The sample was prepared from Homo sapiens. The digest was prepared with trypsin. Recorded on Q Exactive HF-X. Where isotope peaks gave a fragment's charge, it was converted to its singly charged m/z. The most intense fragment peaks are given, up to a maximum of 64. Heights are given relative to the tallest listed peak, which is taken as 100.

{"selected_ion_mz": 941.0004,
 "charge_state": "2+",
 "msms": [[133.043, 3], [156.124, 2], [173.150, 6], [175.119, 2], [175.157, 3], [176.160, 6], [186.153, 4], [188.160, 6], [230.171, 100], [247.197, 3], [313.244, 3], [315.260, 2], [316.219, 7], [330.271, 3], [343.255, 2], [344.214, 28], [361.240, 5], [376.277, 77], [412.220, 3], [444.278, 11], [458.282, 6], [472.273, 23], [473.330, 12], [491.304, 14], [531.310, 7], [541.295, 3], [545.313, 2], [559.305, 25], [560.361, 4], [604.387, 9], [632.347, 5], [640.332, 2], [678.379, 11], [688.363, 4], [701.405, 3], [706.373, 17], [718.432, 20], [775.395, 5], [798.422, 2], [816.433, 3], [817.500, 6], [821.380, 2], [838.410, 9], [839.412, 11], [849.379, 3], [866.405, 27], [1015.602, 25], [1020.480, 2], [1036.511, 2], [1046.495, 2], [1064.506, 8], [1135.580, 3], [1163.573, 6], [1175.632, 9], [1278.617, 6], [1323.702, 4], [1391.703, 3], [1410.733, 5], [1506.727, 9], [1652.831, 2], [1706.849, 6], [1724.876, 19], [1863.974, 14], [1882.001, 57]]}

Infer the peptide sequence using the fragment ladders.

The precursor ion at m/z 941.0004 carries charge 2+, so its neutral mass is 1879.986 Da.

y ions read from the C-terminal end; the starting point is water plus a proton (19.018):
y1 376.277: +357.259 = K(+229.16)
y2 491.304: +115.027 = D
y3 604.387: +113.083 = L/I
y4 718.432: +114.045 = N
y5 817.500: +99.068 = V
y7 1015.602: +198.102 = maybe P + T; order not shown
y8 1175.632: +160.030 = C(+57.02)
From the end of the y ladder to the whole peptide (MH+): 705.36 = an unresolved gap

Reading from the N-terminal end, the b series starts at a proton (1.007):
b1 344.214: +343.207 = N with the terminal +229.16
b2 472.273: +128.059 = Q
b3 559.305: +87.032 = S
b4 706.373: +147.068 = F
b5 866.405: +160.032 = C(+57.02)
b7 1064.506: +198.101 = maybe P + T; order not shown
b8 1163.573: +99.067 = V

Sequence with mass gaps: (+229.16)-NQSFC(+57.02)[198.101]VNLDK(+229.16). Mass does not tell L from I, so L stands for either.

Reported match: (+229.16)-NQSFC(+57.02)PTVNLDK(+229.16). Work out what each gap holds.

- PT: calculated 198.100, observed 198.101
The peptide's calculated mass is 1879.987 Da.

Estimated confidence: 99%
Annotated peaks:
mz,ion
230.171,whole tag
376.277,y1
344.214,b1
866.405,b5
1015.602,y7
559.305,b3
472.273,b2
718.432,y4
706.373,b4
491.304,y2
678.379,a4
444.278,a2
838.410,a5
604.387,y3
1175.632,y8
1064.506,b7
316.219,a1
531.310,a3
817.500,y5
1163.573,b8
688.363,b4-H2O
412.220,int(PTVN)
133.043,Imm-C(cam)
1135.580,a8
849.379,b5-NH3
701.405,y4-NH3
541.295,b3-H2O
1046.495,b7-H2O
1036.511,a7
640.332,int(PTVNLD)